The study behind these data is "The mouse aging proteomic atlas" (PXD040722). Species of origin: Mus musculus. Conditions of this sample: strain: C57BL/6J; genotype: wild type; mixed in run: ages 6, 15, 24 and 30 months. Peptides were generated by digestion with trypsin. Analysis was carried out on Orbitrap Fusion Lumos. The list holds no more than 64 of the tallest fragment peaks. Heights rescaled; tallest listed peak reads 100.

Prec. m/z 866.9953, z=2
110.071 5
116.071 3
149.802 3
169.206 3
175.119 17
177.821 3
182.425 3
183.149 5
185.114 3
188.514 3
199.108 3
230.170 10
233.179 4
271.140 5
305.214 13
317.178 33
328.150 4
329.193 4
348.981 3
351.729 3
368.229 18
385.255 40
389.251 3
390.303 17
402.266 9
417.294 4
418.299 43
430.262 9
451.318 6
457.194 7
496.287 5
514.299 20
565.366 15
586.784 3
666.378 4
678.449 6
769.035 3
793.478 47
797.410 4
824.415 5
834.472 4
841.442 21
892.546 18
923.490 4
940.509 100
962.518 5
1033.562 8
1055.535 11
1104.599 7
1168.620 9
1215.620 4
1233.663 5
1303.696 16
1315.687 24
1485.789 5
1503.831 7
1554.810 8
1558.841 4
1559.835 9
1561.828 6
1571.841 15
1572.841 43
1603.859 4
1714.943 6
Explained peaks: {"y1": 175.119, "internal-PT": 199.108, "cleaved tag": 305.214, "internal-PTE": 328.150, "y3-NH3": 368.229, "y3": 385.255, "a1": 390.303, "b1": 418.299, "internal-PTEE": 457.194, "y4-H2O": 496.287, "y4": 514.299, "b2": 565.366, "b3": 678.449, "b4": 793.478, "y7-NH3": 824.415, "y7": 841.442, "b5": 892.546, "y8-NH3": 923.490, "y8": 940.509, "y9": 1055.535, "y10": 1168.620, "y11": 1315.687}
Peptide: (tmtpro)-LFLDVPTEEPLR, firm, 99%
Modifications: a TMTpro tag on the N-terminus
Calculated mass: 1731.9732 Da
Explained intensity: 60%
Protein: GRAM domain-containing protein 2B (Gramd2b, Q6PEM6)
Taxon: Mus musculus
Neutral mass: 1731.976 Da